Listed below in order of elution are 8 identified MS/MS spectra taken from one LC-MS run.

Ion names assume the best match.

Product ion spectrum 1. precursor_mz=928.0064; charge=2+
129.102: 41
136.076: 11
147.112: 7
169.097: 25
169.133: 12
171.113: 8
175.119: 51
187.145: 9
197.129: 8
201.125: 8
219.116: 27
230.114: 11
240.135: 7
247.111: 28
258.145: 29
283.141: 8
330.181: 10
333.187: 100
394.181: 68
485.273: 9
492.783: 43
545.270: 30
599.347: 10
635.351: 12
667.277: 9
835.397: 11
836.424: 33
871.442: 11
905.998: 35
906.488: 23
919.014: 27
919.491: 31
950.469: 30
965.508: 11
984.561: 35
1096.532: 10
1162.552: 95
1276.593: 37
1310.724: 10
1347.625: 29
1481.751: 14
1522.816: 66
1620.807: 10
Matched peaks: y1 +R (175.119) | y3 +AS (333.187) | y5 +PD (545.270) | y9 (984.561) | y9²⁺ (492.783) | b3 +TGV (258.145) | b6 +VGA (485.273) | b10 (871.442) | b14 (1310.724) | b16 +PD (1522.816) | y15-NH3 (1481.751) | b3-H2O (240.135) | precursor-H2O²⁺ (919.014) | precursor-NH3²⁺ (919.491) | internal LS (201.125)
Candidate: TGVVGALSADVLARPDASR (fairly confident, 90%)
Theoretical neutral mass: 1853.9959 Da
Explained intensity: 43%
Backbone bonds with an ion: 6 of 18
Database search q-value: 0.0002

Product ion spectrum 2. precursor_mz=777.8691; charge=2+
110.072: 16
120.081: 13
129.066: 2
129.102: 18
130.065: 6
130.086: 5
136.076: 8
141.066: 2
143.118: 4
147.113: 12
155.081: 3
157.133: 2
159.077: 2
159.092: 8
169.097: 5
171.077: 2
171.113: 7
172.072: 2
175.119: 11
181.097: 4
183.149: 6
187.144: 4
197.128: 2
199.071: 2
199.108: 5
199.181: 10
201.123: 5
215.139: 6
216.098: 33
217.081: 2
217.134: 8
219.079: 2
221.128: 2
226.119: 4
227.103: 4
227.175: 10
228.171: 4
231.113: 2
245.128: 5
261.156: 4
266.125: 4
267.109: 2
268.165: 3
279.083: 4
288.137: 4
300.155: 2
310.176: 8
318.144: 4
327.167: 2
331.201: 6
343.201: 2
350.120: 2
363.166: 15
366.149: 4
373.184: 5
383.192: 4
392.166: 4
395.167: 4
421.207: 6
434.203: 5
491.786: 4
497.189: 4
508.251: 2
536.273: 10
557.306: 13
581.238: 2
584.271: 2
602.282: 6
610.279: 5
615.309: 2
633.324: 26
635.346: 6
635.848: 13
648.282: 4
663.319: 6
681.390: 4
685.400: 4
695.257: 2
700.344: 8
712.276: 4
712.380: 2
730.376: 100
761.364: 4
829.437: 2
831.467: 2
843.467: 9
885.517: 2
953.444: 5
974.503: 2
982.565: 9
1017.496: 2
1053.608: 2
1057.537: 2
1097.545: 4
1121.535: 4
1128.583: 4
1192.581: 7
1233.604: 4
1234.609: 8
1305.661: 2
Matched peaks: y1 +K (147.113) | y2 +Y (310.176) | y4 +PE (536.273) | y5 +P (633.324) | y6 +P (730.376) | y7 +I (843.467) | y8 +M (974.503) | y9 +M[Oxidation] (1121.535) | y10 +A (1192.581) | b2 +TN (216.098) | b3 +F (363.166) | b4 +A (434.203) | b5 +M[Oxidation] (581.238) | b6 +M (712.276) | y1-H2O (129.102) | y1-NH3 (130.086) | y3-H2O (421.207) | y5-H2O (615.309) | y9-CH4SO (1057.537) | b2-NH3 (199.071) | b6-CH4SO (648.282) | b6-NH3 (695.257) | b7-CH4SO (761.364) | internal PE-CO (199.108) | internal AM[Oxidation] (219.079) | internal PE (227.103) | internal M[Oxidation]M (279.083) | internal AM[Oxidation]M (350.120) | internal FAM[Oxidation] (366.149) | internal M[Oxidation]MI (392.166) | internal FAM[Oxidation]M (497.189) | internal PPPEY (584.271) | imm. F (120.081) | imm. Y (136.076)
Candidate: TNFAM[Oxidation]MIPPPEYK (confident, 98%)
Theoretical neutral mass: 1553.7258 Da
Explained intensity: 52%
Backbone bonds with an ion: 10 of 12
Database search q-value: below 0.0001

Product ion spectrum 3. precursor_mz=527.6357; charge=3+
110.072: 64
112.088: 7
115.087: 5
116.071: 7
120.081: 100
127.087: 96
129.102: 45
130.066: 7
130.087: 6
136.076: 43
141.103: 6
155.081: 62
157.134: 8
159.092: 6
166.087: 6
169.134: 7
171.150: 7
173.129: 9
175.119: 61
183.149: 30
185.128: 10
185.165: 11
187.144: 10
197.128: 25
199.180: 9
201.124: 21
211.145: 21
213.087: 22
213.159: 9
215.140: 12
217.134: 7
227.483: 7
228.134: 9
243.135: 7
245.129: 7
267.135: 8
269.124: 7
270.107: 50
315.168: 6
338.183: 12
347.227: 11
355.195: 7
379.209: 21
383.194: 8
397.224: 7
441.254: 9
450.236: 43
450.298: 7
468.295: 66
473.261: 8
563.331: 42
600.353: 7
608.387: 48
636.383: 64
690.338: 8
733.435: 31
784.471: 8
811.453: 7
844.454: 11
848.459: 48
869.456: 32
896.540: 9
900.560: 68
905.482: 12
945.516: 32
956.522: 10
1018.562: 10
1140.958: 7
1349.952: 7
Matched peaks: y1 +R (175.119) | y3 +GF (379.209) | y5 +LA (563.331) | y9 (945.516) | y9²⁺ (473.261) | b4 (468.295) | b6 +PA (636.383) | b7 +P (733.435) | b8 +D (848.459) | b9 +G (905.482) | b10 +L (1018.562) | b2-NH3²⁺ (127.087) | a6 (608.387) | internal PDG (270.107) | internal PDGL (383.194) | imm. R-NH3 (112.088) | imm. F (120.081)
Candidate: RLPTPAPDGLLAGFR (confident, 99%)
Theoretical neutral mass: 1579.8835 Da
Explained intensity: 47%
Backbone bonds with an ion: 8 of 14
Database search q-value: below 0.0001

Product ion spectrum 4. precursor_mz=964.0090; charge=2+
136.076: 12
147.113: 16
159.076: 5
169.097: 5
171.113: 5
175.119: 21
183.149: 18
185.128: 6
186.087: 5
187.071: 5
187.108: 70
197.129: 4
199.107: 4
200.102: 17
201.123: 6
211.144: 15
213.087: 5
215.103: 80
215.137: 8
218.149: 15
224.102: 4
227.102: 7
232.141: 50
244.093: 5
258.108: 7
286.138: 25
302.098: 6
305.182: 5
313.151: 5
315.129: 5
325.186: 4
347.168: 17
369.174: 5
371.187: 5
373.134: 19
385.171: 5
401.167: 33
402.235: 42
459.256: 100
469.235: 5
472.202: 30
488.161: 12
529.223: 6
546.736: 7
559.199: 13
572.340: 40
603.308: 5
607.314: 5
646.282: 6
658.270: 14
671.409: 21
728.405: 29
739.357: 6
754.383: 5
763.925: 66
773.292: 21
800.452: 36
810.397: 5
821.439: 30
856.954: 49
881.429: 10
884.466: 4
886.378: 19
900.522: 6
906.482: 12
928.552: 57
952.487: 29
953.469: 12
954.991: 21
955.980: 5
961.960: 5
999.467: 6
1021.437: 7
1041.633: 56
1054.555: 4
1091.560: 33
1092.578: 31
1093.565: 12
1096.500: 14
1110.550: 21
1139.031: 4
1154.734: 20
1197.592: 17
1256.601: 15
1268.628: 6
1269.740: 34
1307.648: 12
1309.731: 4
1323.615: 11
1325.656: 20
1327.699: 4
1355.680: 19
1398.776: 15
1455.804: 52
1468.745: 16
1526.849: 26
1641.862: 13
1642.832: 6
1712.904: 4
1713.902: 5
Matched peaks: y1 +K (147.113) | y2 +A (218.149) | y3 +S (305.182) | y4 +P (402.235) | y5 +G (459.256) | y6 +L (572.340) | y7 +V (671.409) | y8 +E (800.452) | y9 +K (928.552) | y10 +I (1041.633) | y12 +DI (1269.740) | y13 +E (1398.776) | y14 +G (1455.804) | y14²⁺ (728.405) | y15 +A (1526.849) | y15²⁺ (763.925) | y16 +D (1641.862) | y16²⁺ (821.439) | y17 +A (1712.904) | y17²⁺ (856.954) | y18²⁺ +V (906.482) | b2 +DV (215.103) | b3 +A (286.138) | b4 +D (401.167) | b5 +A (472.202) | b6 +G (529.223) | b7 +E (658.270) | b8 +D (773.292) | b9 +I (886.378) | b10 +I (999.467) | b12 +KE (1256.601) | b13 +V (1355.680) | b14 +L (1468.745) | y2-NH3 (201.123) | b15-H2O²⁺ (754.383) | a2 (187.108) | precursor-H2O²⁺ (954.991) | internal SA (159.076) | internal VA (171.113) | internal AD (187.071) | internal DAG (244.093) | internal ADA (258.108) | internal GED (302.098) | internal GPSA (313.151) | internal ADAG (315.129) | internal DAGE (373.134) | y17 13C (1713.902)
Candidate: DVADAGEDIIKEVLGPSAK (confident, 99%)
Theoretical neutral mass: 1925.9946 Da
Explained intensity: 67%
Backbone bonds with an ion: 18 of 18
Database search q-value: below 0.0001

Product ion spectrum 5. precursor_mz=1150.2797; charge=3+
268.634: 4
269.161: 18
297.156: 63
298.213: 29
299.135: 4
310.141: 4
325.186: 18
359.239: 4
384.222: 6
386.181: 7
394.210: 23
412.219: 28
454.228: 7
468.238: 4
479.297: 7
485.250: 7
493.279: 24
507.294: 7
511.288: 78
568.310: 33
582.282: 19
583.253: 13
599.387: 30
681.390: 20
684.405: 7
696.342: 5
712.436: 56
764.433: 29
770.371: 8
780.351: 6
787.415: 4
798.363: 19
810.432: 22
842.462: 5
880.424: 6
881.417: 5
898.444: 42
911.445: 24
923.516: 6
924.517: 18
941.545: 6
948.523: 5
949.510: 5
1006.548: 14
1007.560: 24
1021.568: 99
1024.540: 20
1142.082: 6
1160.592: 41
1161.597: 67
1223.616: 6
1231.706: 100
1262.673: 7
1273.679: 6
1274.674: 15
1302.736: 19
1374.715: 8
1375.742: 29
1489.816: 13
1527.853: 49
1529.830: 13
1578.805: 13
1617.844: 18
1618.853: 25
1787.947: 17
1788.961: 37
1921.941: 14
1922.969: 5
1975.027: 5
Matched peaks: y8 (712.436) | y10 +PD (924.517) | y11 +P (1021.568) | y11²⁺ (511.288) | y13 +PL (1231.706) | y14 +A (1302.736) | y17 +PGA (1527.853) | y17²⁺ (764.433) | b3 +QAW (386.181) | b4 +V (485.250) | b7 +DLG (770.371) | b8 +Q (898.444) | b11 +PDL (1223.616) | b17 (1921.941) | y9-NH3 (810.432) | b5-NH3 (583.253) | b6-NH3 (696.342) | b8-H2O (880.424) | b8-NH3 (881.417) | internal PGAA (297.156) | internal PPD (310.141) | internal PGAAP (394.210) | internal QPDL (454.228) | internal PGAAPL (507.294)
Candidate: QAWVDLGQPDLQQSELLPGAAPLPPDPAIAAAAK (fairly confident, 90%)
Theoretical neutral mass: 3447.8038 Da
Explained intensity: 49%
Backbone bonds with an ion: 11 of 33
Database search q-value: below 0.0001

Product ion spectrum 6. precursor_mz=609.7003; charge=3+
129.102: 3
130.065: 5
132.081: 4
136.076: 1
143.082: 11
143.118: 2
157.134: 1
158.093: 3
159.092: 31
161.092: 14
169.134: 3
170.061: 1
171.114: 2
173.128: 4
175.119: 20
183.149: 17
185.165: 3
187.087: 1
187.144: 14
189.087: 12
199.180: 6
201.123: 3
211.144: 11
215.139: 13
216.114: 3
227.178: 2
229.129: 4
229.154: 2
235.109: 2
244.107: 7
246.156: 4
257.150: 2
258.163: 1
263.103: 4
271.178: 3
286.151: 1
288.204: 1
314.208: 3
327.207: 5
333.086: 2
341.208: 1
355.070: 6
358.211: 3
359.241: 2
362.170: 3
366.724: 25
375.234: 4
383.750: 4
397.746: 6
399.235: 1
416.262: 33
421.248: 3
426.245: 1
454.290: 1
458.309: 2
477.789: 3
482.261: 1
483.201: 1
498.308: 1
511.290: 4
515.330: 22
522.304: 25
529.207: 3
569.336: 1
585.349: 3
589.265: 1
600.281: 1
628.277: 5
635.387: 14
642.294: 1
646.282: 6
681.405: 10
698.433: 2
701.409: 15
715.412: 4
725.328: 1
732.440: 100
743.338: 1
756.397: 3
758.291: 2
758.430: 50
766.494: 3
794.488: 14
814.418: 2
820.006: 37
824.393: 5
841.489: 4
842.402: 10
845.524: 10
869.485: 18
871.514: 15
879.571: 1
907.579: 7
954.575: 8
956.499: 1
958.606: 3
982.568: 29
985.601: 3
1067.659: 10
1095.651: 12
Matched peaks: y1 +R (175.119) | y2 +L (288.204) | y3 +S (375.234) | y4 +F (522.304) | y5 +L (635.387) | y6 +P (732.440) | y6²⁺ (366.724) | y7 +L (845.524) | y8 +L (958.606) | y15²⁺ (820.006) | b2 +ST (189.087) | b8 (756.397) | b9 +L (869.485) | b10 +L (982.568) | b11 +L (1095.651) | y1-NH3 (158.093) | y2-NH3 (271.178) | y3-NH3 (358.211) | y6-NH3 (715.412) | a2 (161.092) | a9 (841.489) | a10 (954.575) | a11 (1067.659) | internal GL-CO (143.118) | internal GL (171.114) | internal LS-CO (173.128) | internal LP-CO (183.149) | internal LL-CO (199.180) | internal LS (201.123) | internal LP (211.144) | internal LL (227.178) | internal FS (235.109)
Candidate: STPGRLSGLLLPLFSLR (confident, 99%)
Theoretical neutral mass: 1826.0778 Da
Explained intensity: 52%
Backbone bonds with an ion: 10 of 16
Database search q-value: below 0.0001
Likely co-fragmented peptide: TLVC[Carbamidomethyl]DGPVLLGWVGLAR (3+), giving b2 (215.139) | y2 (246.156) | b3 (314.208) | y3 (359.241) | y4 (416.262) | y5 (515.330) | b5 (589.265) | b6 (646.282) | y6 (701.409) | b7 (743.338) | y7 (758.430) | b8 (842.402) | y8 (871.514)

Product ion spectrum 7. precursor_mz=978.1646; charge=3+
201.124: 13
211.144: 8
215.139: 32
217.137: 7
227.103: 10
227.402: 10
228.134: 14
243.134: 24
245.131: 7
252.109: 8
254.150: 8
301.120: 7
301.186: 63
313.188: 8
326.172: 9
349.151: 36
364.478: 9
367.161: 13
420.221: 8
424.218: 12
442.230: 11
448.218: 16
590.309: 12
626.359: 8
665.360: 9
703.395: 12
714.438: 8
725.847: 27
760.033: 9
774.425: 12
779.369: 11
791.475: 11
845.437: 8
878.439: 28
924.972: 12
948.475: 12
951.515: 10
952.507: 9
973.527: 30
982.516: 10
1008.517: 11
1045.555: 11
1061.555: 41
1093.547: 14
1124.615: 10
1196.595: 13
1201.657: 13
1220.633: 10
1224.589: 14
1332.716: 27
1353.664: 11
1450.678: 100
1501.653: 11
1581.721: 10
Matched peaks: y5 (590.309) | y6 +L (703.395) | y7 +A (774.425) | y10 +DGF (1093.547) | y11 +M (1224.589) | y13 +PE (1450.678) | y13²⁺ (725.847) | y14 +M (1581.721) | b2 +EL (243.134) | b10 (1124.615) | b7-H2O (791.475) | a2 (215.139) | internal PDL (326.172)
Candidate: ELKPDLIISDVQMPEMDGFALC[Carbamidomethyl]AAIR (fairly confident, 90%)
Theoretical neutral mass: 2931.4544 Da
Explained intensity: 33%
Backbone bonds with an ion: 9 of 25
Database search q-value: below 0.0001

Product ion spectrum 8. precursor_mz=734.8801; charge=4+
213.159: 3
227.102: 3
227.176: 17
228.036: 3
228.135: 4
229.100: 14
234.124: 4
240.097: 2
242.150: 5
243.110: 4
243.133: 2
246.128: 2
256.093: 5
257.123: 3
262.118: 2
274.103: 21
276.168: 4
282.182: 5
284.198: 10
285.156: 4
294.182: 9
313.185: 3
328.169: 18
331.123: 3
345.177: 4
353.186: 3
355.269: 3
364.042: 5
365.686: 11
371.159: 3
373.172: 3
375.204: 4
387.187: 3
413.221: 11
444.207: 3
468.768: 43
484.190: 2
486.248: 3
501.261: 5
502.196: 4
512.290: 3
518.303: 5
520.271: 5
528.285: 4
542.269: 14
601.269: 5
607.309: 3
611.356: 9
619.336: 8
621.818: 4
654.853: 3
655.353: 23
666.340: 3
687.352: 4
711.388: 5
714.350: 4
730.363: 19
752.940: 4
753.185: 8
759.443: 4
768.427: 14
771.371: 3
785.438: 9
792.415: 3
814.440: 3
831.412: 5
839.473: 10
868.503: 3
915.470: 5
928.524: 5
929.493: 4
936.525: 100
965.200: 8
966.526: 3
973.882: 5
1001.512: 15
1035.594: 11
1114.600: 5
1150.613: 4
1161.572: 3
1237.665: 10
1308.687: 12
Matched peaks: y2 +TR (276.168) | y3 +H (413.221) | y4 +E (542.269) | y5 +L (655.353) | y6 +L (768.427) | y7 +A (839.473) | y8 +P (936.525) | y8²⁺ (468.768) | y9 +V (1035.594) | y9²⁺ (518.303) | y10 +D (1150.613) | y11 +S (1237.665) | y11²⁺ (619.336) | y12 +A (1308.687) | y12²⁺ (654.853) | y13²⁺ +L (711.388) | b3 +DAS (274.103) | b4 +P (371.159) | b5 +M (502.196) | b6 +V (601.269) | b7 +L (714.350) | b8 +G (771.371) | b3-H2O (256.093) | b5-H2O (484.190) | precursor-H2O⁴⁺ (730.363) | internal VL (213.159) | internal LL (227.176) | internal GLG (228.135) | internal PM (229.100) | internal NF-CO (234.124) | internal QN (243.110) | internal LE (243.133) | internal NF (262.118) | internal PAL (282.182) | internal LGL (284.198) | internal PMV (328.169) | internal ASDV (373.172) | internal NFL (375.204) | internal LASD (387.187) | internal PMVLGL (611.356)
Candidate: DASPMVLGLGQGQNFLASDVPALLEHTR (confident, 99%)
Theoretical neutral mass: 2935.4862 Da
Explained intensity: 70%
Backbone bonds with an ion: 18 of 27
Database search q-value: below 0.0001

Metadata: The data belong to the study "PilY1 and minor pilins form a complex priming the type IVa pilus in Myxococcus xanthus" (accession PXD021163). Sample: Myxococcus xanthus DK 1622. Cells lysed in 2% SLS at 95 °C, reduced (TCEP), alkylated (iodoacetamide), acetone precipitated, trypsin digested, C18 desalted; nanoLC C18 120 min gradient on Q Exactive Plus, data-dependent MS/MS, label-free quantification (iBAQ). Recorded for this sample: strain: DK1622 derivative. Cleavage enzyme: trypsin.